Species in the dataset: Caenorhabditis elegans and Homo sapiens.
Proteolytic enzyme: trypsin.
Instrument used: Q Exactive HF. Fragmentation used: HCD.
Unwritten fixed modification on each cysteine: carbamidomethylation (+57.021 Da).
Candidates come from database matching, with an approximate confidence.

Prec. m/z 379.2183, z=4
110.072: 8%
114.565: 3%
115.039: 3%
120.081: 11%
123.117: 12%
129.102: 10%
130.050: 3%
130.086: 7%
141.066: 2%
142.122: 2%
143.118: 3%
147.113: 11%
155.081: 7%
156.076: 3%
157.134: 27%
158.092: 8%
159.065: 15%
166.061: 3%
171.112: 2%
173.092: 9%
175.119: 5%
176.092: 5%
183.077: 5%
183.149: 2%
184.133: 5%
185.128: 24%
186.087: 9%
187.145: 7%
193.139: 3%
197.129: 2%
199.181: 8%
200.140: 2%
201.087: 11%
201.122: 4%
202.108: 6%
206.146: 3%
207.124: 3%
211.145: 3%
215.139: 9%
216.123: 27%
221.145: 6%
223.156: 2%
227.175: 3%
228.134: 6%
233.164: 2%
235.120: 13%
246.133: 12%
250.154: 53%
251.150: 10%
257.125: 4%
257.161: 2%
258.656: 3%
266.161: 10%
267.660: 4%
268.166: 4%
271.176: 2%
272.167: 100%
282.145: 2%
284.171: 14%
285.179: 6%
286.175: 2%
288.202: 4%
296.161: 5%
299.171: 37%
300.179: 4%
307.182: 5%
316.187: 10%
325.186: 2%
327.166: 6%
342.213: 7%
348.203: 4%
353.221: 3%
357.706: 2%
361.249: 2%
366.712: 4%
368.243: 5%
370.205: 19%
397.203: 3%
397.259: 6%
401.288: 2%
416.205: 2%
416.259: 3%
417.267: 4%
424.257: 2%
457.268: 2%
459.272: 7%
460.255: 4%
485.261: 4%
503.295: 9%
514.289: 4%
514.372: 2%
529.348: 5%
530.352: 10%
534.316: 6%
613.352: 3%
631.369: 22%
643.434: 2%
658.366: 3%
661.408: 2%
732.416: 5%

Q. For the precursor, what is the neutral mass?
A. 1512.844 Da, calculated as (m/z − 1.00728) × 4.

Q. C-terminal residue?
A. Lysine (K)

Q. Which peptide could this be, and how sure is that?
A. ALNAVEALTPHLHK
Reliability: 0.99

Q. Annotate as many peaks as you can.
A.
y1: 147.113
y2: 284.171
y3: 397.259
y4: 534.316
y4^2: 267.660
y5: 631.369
y5^2: 316.187
y6: 732.416
y6^2: 366.712
b2: 185.128
b3: 299.171
b4: 370.205
y1-18: 129.102
y1-17: 130.086
y2-18: 266.161
y6-18^2: 357.706
y9-18^2: 514.289
b3-17: 282.145
a2: 157.134
a3: 271.176
a4: 342.213
internal ALT-18: 268.166
internal ALT: 286.175
internal PHL: 348.203
internal PHLH: 485.261
imm(H): 110.072

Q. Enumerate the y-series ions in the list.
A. y1, y2, y3, y4, y5 and y6.

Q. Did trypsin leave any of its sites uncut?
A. None were missed.

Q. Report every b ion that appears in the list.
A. b2, b3 and b4.